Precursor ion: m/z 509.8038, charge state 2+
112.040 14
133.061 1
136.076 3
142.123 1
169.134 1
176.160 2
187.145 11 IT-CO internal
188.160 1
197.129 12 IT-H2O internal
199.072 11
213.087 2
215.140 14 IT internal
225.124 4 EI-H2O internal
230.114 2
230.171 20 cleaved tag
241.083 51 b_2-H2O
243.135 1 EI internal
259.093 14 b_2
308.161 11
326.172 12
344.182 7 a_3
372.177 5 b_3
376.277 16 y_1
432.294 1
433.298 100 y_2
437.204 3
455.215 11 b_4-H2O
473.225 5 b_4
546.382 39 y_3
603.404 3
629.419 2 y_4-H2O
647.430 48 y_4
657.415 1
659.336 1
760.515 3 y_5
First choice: [Acetyl]-SEITLGK[TMT6plex] (confidence 0.99)
Monoisotopic mass: 1017.5909 Da
Precursor error: +2.1 ppm
Matched intensity: 84%
Observed mass: 1017.593 Da
Order not fixed by the main ion series: S1-E2

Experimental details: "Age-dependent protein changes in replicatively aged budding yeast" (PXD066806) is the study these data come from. The sample originates from Saccharomyces cerevisiae. Sample conditions: strain: BY4743 (diploid); material: isolated nuclei. The peptides come from proteins digested with trypsin. MS/MS acquired on Q Exactive.